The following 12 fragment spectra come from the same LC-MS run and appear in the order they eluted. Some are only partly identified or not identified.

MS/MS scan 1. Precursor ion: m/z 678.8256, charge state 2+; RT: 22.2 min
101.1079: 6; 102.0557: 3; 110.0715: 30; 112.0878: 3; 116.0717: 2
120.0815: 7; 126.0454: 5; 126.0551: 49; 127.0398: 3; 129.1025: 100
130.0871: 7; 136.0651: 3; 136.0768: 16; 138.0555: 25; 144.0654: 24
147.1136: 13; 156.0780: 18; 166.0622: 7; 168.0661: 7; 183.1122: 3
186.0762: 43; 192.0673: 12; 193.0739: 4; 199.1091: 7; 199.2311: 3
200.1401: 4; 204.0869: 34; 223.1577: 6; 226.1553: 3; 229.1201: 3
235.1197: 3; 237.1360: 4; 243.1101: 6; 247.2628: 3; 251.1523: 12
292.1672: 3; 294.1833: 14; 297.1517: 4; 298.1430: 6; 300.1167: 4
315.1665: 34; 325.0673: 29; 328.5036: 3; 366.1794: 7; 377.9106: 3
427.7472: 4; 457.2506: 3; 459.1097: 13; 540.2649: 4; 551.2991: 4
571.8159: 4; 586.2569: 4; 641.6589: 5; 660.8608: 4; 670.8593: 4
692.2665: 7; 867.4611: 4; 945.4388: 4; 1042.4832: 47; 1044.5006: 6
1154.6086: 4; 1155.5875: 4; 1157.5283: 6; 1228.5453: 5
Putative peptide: KADPSGSQEYFK
Probability: 99%
Elemental formula: C60H89N15O21
Calculated monoisotopic mass: 1355.6357 Da
Error: +0.7 ppm
Cleavages seen: 7 of 11
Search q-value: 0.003
Stretches of unproven order: S5-E9
Annotated peaks: 101.1079 [a1], 102.0557 [imm(E)], 120.0815 [imm(F)], 129.1025 [y1-H2O], 130.0871 [y1-NH3], 136.0768 [imm(Y)], 147.1136 [y1], 183.1122 [b2-NH3], 200.1401 [b2], 294.1833 [y2], 297.1517 [b3-H2O], 298.1430 [b3-NH3], 315.1665 [b3], 457.2506 [y3], 945.4388 [y8], 1042.4832 [y9], 1157.5283 [y10], 1228.5453 [y11]

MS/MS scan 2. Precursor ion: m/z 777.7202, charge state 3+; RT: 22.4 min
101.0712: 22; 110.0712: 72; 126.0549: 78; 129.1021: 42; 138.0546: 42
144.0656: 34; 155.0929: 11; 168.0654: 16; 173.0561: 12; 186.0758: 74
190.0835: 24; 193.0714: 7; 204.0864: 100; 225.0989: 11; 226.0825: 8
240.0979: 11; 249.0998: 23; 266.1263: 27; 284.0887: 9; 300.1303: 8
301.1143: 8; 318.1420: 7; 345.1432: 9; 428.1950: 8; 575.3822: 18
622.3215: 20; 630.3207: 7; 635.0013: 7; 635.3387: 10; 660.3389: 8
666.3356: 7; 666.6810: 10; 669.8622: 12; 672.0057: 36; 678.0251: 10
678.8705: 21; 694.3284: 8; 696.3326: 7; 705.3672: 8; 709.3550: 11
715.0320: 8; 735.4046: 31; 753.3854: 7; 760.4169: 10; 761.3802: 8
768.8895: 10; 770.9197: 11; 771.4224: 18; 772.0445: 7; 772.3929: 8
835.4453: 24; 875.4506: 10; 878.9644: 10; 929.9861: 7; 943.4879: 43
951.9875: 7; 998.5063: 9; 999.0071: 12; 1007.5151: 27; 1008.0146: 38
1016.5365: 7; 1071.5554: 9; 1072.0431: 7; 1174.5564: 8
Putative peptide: HQEAIDRHQKLLAESEQQNG
Probability: 99%
Elemental formula: C96H155N33O35
Calculated monoisotopic mass: 2330.1363 Da
Error: +1.0 ppm
Cleavages seen: 11 of 19
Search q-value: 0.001
Stretches of unproven order: H1-Q2, E3-D6, R7-K10, N19-G20
Annotated peaks: 101.0712 [imm(Q)], 110.0712 [imm(H)], 173.0561 [y2-NH3], 190.0835 [y2], 249.0998 [b2-NH3], 266.1263 [b2], 300.1303 [y3-H2O], 301.1143 [y3-NH3], 318.1420 [y3], 345.1432 [internal SEQ], 428.1950 [y4-H2O], 622.3215 [b10++], 669.8622 [b11-H2O++], 678.8705 [b11++], 694.3284 [b6], 735.4046 [b12++], 770.9197 [b13++], 771.4224 [b13++ 13C], 772.0445 [p-NH3+++], 835.4453 [b14++], 878.9644 [b15++], 943.4879 [b16++], 998.5063 [b17-H2O++], 999.0071 [b17-NH3++], 1007.5151 [b17++], 1008.0146 [b17++ 13C], 1071.5554 [b18++]

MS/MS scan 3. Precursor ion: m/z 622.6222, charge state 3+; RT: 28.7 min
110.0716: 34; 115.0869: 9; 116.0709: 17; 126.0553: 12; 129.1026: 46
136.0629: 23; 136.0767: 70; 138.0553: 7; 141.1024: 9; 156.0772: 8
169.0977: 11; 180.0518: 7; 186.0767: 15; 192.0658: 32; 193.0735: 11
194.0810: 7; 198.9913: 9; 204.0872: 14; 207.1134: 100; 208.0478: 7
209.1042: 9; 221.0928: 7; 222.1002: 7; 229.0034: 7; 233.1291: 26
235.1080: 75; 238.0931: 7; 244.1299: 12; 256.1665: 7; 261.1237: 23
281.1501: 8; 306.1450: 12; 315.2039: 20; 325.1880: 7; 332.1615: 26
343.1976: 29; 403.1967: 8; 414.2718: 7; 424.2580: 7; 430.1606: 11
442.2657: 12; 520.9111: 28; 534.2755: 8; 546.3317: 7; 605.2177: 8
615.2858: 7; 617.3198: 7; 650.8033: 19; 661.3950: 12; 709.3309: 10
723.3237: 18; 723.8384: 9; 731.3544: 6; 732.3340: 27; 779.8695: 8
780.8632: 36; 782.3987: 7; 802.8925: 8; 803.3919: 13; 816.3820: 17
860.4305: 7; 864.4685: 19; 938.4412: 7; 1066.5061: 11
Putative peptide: AYAPYAYGASKYYGSHP
Probability: 99%
Elemental formula: C89H116N20O25
Calculated monoisotopic mass: 1864.8420 Da
Error: +1.5 ppm
Cleavages seen: 8 of 16
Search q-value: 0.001
Stretches of unproven order: A1-Y2, G8-A9, S10-H16
Annotated peaks: 110.0716 [imm(H)], 116.0709 [y1], 136.0767 [imm(Y)], 141.1024 [internal AP-CO], 169.0977 [internal AP], 207.1134 [a2], 221.0928 [internal YG], 233.1291 [internal PY-CO], 235.1080 [b2], 261.1237 [internal PY], 306.1450 [b3], 332.1615 [internal YAP], 403.1967 [b4], 520.9111 [y14+++], 615.2858 [y11++], 650.8033 [y12++], 732.3340 [y13++], 780.8632 [y14++], 816.3820 [y15++], 938.4412 [y8], 1066.5061 [y10]

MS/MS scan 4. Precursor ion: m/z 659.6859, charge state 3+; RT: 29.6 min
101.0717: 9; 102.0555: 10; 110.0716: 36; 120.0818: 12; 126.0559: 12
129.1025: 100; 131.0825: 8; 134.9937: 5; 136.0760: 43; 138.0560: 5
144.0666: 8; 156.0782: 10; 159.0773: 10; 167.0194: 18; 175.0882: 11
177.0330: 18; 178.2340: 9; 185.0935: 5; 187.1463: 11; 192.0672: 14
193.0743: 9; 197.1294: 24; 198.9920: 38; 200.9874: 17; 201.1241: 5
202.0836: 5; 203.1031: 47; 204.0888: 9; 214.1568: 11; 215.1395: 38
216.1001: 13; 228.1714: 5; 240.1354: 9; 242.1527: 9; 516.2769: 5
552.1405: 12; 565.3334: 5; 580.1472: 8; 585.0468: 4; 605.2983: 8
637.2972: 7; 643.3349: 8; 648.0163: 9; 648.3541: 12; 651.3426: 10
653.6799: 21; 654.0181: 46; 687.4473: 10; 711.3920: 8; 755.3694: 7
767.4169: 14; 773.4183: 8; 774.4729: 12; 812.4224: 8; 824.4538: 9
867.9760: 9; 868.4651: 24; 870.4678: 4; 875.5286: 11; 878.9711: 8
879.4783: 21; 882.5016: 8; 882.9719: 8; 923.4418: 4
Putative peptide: QLLLDHAKDSSKKFYPS
Probability: 60%
Annotated peaks: 101.0717 [a1], 110.0716 [imm(H)], 120.0818 [imm(F)], 136.0760 [imm(Y)], 185.0935 [y2-H2O], 203.1031 [y2], 214.1568 [a2], 242.1527 [b2], 565.3334 [b5-H2O], 653.6799 [p-H2O+++], 654.0181 [p-NH3+++], 755.3694 [y13++], 773.4183 [b7-H2O], 868.4651 [y15++], 878.9711 [b15-H2O++], 879.4783 [b15-NH3++]

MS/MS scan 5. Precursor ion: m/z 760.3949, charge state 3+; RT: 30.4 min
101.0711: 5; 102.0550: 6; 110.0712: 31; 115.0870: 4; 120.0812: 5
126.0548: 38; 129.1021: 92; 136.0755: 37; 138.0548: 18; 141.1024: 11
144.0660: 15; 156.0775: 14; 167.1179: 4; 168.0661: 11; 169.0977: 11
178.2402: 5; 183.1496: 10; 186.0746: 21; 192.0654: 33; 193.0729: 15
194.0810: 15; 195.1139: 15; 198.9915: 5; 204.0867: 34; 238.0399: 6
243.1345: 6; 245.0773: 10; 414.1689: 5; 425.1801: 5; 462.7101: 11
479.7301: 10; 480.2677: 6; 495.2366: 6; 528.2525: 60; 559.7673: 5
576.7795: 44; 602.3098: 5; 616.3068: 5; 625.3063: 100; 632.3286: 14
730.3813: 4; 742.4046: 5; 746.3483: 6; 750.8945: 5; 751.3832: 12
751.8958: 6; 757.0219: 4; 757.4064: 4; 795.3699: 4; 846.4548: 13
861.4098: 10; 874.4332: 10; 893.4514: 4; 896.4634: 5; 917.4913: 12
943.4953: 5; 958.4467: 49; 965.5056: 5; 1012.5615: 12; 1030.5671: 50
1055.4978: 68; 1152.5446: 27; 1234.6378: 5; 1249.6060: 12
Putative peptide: IAKLYQGAGGAPPPPGGDAGKDEL
Probability: 90%
Elemental formula: C101H159N27O33
Calculated monoisotopic mass: 2278.1594 Da
Error: +1.5 ppm
Cleavages seen: 6 of 23
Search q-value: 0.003
Stretches of unproven order: I1-G10, P15-D18, A19-L24
Annotated peaks: 101.0711 [imm(Q)], 102.0550 [imm(E)], 136.0755 [imm(Y)], 141.1024 [internal AP-CO], 167.1179 [b2-H2O], 169.0977 [internal AP], 195.1139 [internal PP], 243.1345 [y2-H2O], 245.0773 [internal DE], 479.7301 [y10++], 480.2677 [b10++], 528.2525 [y11++], 576.7795 [y12++], 616.3068 [y13-H2O++], 625.3063 [y13++], 632.3286 [y6], 943.4953 [b21-H2O++], 958.4467 [y10], 1012.5615 [b11-H2O], 1030.5671 [b11], 1055.4978 [y11], 1152.5446 [y12], 1249.6060 [y13]

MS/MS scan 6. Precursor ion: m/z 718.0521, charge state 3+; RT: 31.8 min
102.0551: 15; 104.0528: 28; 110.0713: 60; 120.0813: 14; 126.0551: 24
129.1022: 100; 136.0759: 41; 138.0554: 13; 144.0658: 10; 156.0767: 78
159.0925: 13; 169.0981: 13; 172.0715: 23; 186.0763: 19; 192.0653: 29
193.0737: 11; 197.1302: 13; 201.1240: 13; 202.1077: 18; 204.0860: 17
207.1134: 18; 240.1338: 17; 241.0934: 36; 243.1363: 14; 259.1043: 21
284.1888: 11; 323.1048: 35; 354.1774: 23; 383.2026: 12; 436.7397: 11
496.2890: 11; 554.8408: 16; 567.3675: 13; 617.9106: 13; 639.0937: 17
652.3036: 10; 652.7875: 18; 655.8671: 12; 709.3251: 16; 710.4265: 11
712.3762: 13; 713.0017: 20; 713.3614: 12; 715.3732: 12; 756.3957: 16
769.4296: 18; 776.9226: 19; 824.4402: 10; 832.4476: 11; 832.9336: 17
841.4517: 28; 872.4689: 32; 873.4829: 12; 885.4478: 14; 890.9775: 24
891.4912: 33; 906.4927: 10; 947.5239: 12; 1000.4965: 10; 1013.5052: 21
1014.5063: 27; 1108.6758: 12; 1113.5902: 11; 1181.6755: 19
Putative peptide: NGSLVELETKNNQTKLNLH
Probability: 99%
Elemental formula: C91H154N28O32
Calculated monoisotopic mass: 2151.1284 Da
Error: +2.8 ppm
Cleavages seen: 9 of 18
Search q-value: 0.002
Stretches of unproven order: N1-G2, L7-E8, T9-K15, N17-L18
Annotated peaks: 102.0551 [imm(E)], 110.0713 [imm(H)], 156.0767 [y1], 172.0715 [b2], 240.1338 [y4-NH3++], 241.0934 [b3-H2O], 259.1043 [b3], 354.1774 [b4-H2O], 383.2026 [y3], 496.2890 [y4], 655.8671 [y11++], 712.3762 [p-NH3+++], 776.9226 [y13++], 832.4476 [y14-H2O++], 832.9336 [y14-NH3++], 841.4517 [y14++], 890.9775 [y15++], 947.5239 [y16++]

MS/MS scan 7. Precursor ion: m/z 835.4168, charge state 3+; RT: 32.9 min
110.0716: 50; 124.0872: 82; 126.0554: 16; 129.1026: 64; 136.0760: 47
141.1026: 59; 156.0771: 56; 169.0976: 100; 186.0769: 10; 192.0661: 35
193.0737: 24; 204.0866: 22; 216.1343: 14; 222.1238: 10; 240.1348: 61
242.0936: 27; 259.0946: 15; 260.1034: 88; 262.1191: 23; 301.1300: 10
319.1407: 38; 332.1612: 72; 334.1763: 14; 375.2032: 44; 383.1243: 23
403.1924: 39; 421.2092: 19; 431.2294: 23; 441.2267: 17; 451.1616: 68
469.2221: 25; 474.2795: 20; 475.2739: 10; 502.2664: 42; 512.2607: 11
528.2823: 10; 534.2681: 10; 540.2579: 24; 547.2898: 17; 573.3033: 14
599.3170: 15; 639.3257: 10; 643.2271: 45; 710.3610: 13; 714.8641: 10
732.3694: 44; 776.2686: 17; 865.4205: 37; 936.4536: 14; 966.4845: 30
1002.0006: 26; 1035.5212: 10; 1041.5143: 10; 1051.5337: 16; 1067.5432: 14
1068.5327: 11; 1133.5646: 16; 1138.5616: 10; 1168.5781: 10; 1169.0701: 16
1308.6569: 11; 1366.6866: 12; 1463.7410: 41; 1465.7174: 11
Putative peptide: APAYVAPAYHPPAYVAPAYSKYH
Probability: 99%
Elemental formula: C122H166N28O30
Calculated monoisotopic mass: 2503.2325 Da
Error: -1.6 ppm
Cleavages seen: 13 of 22
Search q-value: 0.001
Stretches of unproven order: A1-P2, P7-H10, P12-Y14, P17-Y19, S20-K21
Annotated peaks: 110.0716 [imm(H)], 136.0760 [imm(Y)], 141.1026 [a2], 156.0771 [y1], 169.0976 [b2], 216.1343 [internal SK], 222.1238 [b3-H2O], 240.1348 [b3], 301.1300 [y2-H2O], 319.1407 [y2], 332.1612 [internal PAY], 334.1763 [internal AYV], 375.2032 [a4], 403.1924 [b4], 431.2294 [internal PAYV], 469.2221 [internal PAYH], 502.2664 [b5], 512.2607 [b10-H2O++], 528.2823 [internal PPAYV], 534.2681 [y4], 547.2898 [internal PAYSK], 573.3033 [b6], 599.3170 [internal PAYVAP], 732.3694 [y13++], 865.4205 [y7], 936.4536 [y8], 966.4845 [y17++], 1002.0006 [y18++], 1035.5212 [y9], 1041.5143 [b10], 1051.5337 [y19++], 1138.5616 [b11], 1168.5781 [y21++], 1169.0701 [y21++ 13C], 1366.6866 [y12], 1463.7410 [y13]

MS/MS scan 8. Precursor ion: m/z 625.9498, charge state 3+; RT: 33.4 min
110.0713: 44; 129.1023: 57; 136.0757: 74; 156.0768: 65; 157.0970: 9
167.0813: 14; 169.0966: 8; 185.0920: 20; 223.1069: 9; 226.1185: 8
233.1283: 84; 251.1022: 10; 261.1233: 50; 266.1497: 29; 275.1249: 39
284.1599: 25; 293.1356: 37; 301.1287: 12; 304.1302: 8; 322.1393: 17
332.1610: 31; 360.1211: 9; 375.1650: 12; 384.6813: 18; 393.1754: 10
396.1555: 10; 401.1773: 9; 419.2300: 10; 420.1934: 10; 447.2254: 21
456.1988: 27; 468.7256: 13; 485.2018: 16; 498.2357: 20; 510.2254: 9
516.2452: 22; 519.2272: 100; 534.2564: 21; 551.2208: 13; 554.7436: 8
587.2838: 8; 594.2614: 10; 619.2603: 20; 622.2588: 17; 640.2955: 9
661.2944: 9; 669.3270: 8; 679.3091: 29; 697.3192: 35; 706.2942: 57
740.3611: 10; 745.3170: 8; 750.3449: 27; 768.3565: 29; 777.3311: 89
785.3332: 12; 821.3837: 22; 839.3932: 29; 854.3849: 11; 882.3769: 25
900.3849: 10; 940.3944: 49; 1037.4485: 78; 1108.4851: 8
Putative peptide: PSVYSYAAPYASYYHH
Probability: 99%
Elemental formula: C90H114N20O25
Calculated monoisotopic mass: 1874.8264 Da
Error: +0.6 ppm
Cleavages seen: 14 of 15
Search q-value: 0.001
Stretches of unproven order: P1-S2
Annotated peaks: 110.0713 [imm(H)], 136.0757 [imm(Y)], 156.0768 [y1], 157.0970 [a2], 167.0813 [b2-H2O], 169.0966 [internal AP], 185.0920 [b2], 223.1069 [internal YS-CO], 233.1283 [internal PY-CO], 251.1022 [internal YS], 261.1233 [internal PY], 266.1497 [b3-H2O], 275.1249 [y2-H2O], 284.1599 [b3], 293.1356 [y2], 301.1287 [internal YH], 304.1302 [internal SYA-H2O], 322.1393 [internal SYA], 332.1610 [internal APY], 393.1754 [internal SYAA], 419.2300 [a4], 447.2254 [b4], 456.1988 [y3], 485.2018 [internal YSYA], 510.2254 [y8-H2O++], 516.2452 [b5-H2O], 519.2272 [y8++], 534.2564 [b5], 551.2208 [internal SYYH], 554.7436 [y9++], 619.2603 [y4], 669.3270 [a6], 679.3091 [b6-H2O], 697.3192 [b6], 706.2942 [y5], 740.3611 [a7], 745.3170 [internal PYASYY], 750.3449 [b7-H2O], 768.3565 [b7], 777.3311 [y6], 821.3837 [b8-H2O], 839.3932 [b8], 940.3944 [y7], 1037.4485 [y8], 1108.4851 [y9]

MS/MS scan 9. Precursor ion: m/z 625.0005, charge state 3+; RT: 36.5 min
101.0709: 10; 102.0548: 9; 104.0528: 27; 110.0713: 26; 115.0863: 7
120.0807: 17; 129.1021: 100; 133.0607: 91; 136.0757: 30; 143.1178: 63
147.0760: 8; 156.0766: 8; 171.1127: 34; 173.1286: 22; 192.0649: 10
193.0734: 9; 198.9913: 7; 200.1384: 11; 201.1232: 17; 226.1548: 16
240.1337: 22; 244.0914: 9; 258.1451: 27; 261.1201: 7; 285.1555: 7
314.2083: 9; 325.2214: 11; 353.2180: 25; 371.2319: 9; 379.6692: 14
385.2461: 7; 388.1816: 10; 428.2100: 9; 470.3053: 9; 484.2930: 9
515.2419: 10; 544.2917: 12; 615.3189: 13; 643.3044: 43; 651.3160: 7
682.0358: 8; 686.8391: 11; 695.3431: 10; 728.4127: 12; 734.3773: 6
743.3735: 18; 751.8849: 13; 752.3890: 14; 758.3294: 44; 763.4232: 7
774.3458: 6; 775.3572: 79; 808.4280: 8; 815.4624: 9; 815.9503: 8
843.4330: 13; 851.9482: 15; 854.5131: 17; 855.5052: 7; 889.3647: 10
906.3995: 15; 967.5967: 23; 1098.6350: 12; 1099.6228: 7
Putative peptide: GLSILAKNGLMPKSDSQN
Probability: 99%
Elemental formula: C79H137N23O27S
Calculated monoisotopic mass: 1871.9775 Da
Error: +1.2 ppm
Cleavages seen: 10 of 17
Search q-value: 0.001
Stretches of unproven order: G1-L2, A6-G9, P12-D15
Annotated peaks: 101.0709 [imm(Q)], 104.0528 [imm(M)], 133.0607 [y1], 143.1178 [a2], 171.1127 [b2], 173.1286 [internal LS-CO], 200.1384 [internal AK], 201.1232 [internal LS], 226.1548 [internal PK], 240.1337 [b3-H2O], 244.0914 [y2-NH3], 258.1451 [b3], 261.1201 [y2], 285.1555 [internal NGL], 314.2083 [internal LSI], 353.2180 [b4-H2O], 371.2319 [b4], 379.6692 [y7-NH3++], 385.2461 [internal SILA], 388.1816 [y7++], 643.3044 [internal PKSDSQ], 651.3160 [y12-NH3++], 686.8391 [y13-NH3++], 695.3431 [y13++], 743.3735 [y14-NH3++], 751.8849 [y14++], 752.3890 [y14++ 13C], 758.3294 [y7-NH3], 763.4232 [b15++], 775.3572 [y7], 808.4280 [y15++], 843.4330 [y16-NH3++], 851.9482 [y16++], 854.5131 [b9], 889.3647 [y8-NH3], 906.3995 [y8], 967.5967 [b10], 1098.6350 [b11]

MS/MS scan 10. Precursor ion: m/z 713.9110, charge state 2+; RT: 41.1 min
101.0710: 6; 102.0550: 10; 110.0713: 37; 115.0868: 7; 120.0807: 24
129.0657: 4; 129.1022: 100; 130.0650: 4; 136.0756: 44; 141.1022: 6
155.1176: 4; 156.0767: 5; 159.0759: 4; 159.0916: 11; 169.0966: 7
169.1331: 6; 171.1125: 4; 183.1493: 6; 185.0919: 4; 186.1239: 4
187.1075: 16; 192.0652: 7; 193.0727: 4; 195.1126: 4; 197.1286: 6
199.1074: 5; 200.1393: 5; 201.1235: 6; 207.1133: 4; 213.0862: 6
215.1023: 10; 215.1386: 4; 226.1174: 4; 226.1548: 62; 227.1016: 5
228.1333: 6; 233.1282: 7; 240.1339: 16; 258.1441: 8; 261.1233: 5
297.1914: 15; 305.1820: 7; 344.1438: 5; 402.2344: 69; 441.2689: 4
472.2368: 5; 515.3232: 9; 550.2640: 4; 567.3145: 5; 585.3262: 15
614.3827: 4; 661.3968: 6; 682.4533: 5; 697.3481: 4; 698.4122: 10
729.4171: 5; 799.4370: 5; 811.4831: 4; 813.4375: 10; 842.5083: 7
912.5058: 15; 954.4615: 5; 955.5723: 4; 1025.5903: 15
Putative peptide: DVEKILDVIPKAS
Probability: 99%
Elemental formula: C64H111N15O21
Calculated monoisotopic mass: 1425.8079 Da
Error: -0.3 ppm
Cleavages seen: 10 of 12
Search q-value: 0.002
Stretches of unproven order: D1-V2, K11-A12
Annotated peaks: 102.0550 [imm(E)], 159.0759 [y2-H2O], 187.1075 [a2], 215.1023 [b2], 297.1914 [internal PKA], 305.1820 [y3], 344.1438 [b3], 402.2344 [y4], 441.2689 [internal ILDV], 472.2368 [b4], 515.3232 [y5], 567.3145 [b5-H2O], 585.3262 [b5], 614.3827 [y6], 661.3968 [b12++], 698.4122 [b6], 729.4171 [y7], 813.4375 [b7], 842.5083 [y8], 912.5058 [b8], 955.5723 [y9], 1025.5903 [b9]

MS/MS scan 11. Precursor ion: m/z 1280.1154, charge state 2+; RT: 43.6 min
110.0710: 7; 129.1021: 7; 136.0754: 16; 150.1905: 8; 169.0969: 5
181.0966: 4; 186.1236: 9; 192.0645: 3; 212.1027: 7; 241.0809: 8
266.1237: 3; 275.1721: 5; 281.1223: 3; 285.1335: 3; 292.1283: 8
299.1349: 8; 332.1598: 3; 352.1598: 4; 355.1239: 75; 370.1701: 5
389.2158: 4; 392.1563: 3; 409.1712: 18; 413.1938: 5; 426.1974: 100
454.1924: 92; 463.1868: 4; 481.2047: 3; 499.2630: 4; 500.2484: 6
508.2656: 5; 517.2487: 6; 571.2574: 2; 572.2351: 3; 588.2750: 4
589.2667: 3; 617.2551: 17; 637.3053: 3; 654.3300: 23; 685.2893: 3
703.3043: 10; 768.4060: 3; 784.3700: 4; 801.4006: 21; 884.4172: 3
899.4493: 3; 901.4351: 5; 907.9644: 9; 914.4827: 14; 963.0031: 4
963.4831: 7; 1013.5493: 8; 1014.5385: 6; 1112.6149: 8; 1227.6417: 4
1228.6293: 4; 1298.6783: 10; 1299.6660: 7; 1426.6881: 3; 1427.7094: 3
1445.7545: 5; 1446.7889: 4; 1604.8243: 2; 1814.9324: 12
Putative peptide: (-17.03)-QENVYQPNSAFADVVIFHQNKQ
Probability: 99%
Elemental formula: C115H167N31O36
Calculated monoisotopic mass: 2558.2190 Da
Error: -1.1 ppm
Cleavages seen: 15 of 21
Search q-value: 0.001
Stretches of unproven order: Q1-E2, P7-A10, H18-Q19, K21-Q22
Annotated peaks: 110.0710 [imm(H)], 136.0754 [imm(Y)], 212.1027 [internal PN], 241.0809 [b2], 266.1237 [internal HQ], 275.1721 [y2], 281.1223 [internal PNS-H2O], 285.1335 [internal FH], 292.1283 [internal YQ], 299.1349 [internal PNS], 355.1239 [b3], 370.1701 [internal PNSA], 389.2158 [y3], 413.1938 [internal FHQ], 426.1974 [a4], 454.1924 [b4], 499.2630 [y4-H2O], 500.2484 [y4-NH3], 588.2750 [internal PNSAFA], 617.2551 [b5], 637.3053 [y5-NH3], 654.3300 [y5], 784.3700 [y6-NH3], 801.4006 [y6], 899.4493 [y16-NH3++], 907.9644 [y16++], 914.4827 [y7], 963.4831 [y17-NH3++], 1013.5493 [y8], 1112.6149 [y9], 1227.6417 [y10], 1298.6783 [y11], 1445.7545 [y12], 1814.9324 [y16]

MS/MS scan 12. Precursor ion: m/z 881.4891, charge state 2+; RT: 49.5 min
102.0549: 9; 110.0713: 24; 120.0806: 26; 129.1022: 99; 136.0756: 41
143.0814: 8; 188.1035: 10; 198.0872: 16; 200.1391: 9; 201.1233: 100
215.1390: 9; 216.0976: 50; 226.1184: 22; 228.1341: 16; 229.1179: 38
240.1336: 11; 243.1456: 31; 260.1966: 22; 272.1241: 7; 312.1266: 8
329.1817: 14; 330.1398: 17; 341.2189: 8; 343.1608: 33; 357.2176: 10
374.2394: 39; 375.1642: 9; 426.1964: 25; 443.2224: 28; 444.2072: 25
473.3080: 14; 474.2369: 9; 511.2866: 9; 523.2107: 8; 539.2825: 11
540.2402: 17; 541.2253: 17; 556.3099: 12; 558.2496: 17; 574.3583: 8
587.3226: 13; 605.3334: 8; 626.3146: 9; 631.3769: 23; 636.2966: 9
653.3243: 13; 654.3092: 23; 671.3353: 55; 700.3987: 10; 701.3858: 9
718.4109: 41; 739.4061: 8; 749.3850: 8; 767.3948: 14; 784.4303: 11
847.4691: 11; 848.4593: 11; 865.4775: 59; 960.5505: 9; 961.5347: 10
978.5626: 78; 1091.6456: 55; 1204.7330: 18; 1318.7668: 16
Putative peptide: DINTNLIIFSGTVNKL
Probability: 99%
Elemental formula: C79H132N20O25
Calculated monoisotopic mass: 1760.9672 Da
Error: -2.0 ppm
Cleavages seen: 13 of 15
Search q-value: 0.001
Stretches of unproven order: D1-I2, K15-L16
Annotated peaks: 120.0806 [imm(F)], 188.1035 [internal NT-CO], 198.0872 [internal NT-H2O], 200.1391 [internal IN-CO], 201.1233 [a2], 216.0976 [internal NT], 228.1341 [internal IN], 229.1179 [b2], 243.1456 [internal NK], 260.1966 [y2], 329.1817 [internal INT], 330.1398 [internal NTN], 341.2189 [internal NLI], 343.1608 [b3], 374.2394 [y3], 426.1964 [b4-H2O], 443.2224 [internal INTN], 444.2072 [b4], 473.3080 [y4], 540.2402 [b5-H2O], 541.2253 [b5-NH3], 558.2496 [b5], 574.3583 [y5], 631.3769 [y6], 653.3243 [b6-H2O], 654.3092 [b6-NH3], 671.3353 [b6], 700.3987 [y7-H2O], 701.3858 [y7-NH3], 718.4109 [y7], 767.3948 [b7-NH3], 847.4691 [y8-H2O], 865.4775 [y8], 960.5505 [y9-H2O], 961.5347 [y9-NH3], 978.5626 [y9], 1091.6456 [y10], 1204.7330 [y11], 1318.7668 [y12]

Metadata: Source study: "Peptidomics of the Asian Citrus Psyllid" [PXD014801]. Species of origin: Diaphorina citri. Peptides extracted with phenol, chloroform/methanol or TCA/acetone methods, separated by centrifugal ultrafiltration, desalted, and analysed by high-resolution LC-MS/MS on an Orbitrap Fusion Lumos. The samples were not digested with a protease. Instrument: Orbitrap Fusion Lumos.